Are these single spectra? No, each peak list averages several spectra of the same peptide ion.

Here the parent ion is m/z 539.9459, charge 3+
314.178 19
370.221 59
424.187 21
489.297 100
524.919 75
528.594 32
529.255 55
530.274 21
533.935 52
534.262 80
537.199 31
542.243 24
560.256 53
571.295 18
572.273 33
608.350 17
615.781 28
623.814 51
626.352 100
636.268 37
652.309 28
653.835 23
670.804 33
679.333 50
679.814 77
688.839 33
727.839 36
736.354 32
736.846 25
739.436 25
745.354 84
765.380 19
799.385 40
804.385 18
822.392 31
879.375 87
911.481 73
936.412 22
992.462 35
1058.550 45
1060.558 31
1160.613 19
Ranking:
* KNESTFGDLHTQIK: 99%
PTMs: none; Molecular formula: C70H112N20O24; Bonds covered: 10 of 13
Identified fragments: y4 = 489.297, y5 = 626.352, y6 = 739.436, y6(2+) = 370.221, y8 = 911.481, y9 = 1058.550, y11(2+) = 623.814, y13(2+) = 745.354, b5 = 560.256, b8 = 879.375, b9 = 992.462, b11(2+) = 615.781, b12(2+) = 679.814, b13(2+) = 736.354, y5-H2O = 608.350, y10-H2O(2+) = 571.295, y12-H2O(2+) = 679.333, y13-NH3(2+) = 736.846, b5-H2O = 542.243, b12-H2O(2+) = 670.804, b13-NH3(2+) = 727.839, precursor-H2O(3+) = 533.935, precursor-NH3(3+) = 534.262

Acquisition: Taxon: Zea mays. Note that fragmentation was by CID.